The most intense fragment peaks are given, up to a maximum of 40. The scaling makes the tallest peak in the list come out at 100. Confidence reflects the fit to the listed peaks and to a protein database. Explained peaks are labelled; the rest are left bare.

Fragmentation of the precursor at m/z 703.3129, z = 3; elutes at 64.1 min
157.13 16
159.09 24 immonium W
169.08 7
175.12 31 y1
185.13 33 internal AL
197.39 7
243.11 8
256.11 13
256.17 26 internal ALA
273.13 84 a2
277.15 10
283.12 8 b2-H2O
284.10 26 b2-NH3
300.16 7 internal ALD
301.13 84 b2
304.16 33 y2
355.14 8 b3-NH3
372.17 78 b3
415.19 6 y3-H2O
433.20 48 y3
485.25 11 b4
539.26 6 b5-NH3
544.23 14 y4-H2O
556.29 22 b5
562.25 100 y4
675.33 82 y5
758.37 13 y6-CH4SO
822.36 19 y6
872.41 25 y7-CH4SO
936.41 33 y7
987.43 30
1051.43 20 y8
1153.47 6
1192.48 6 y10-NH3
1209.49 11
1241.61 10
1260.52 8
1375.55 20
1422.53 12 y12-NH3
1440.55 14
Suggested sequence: NWALALDDGTDNM[Oxidation]IEEER, very strong, 99%
PTMs: oxidation on M13
Calculated monoisotopic mass: 2106.9164 Da
Mass error: +0.2 ppm
Backbone bonds with an ion: 12 of 17
Species: Sordaria macrospora
Order not fixed by the main ion series: N1-W2, L6-T10

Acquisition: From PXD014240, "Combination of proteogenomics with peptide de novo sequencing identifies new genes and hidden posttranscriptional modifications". Species of origin: Sordaria macrospora. Peptides were produced with trypsin as the protease.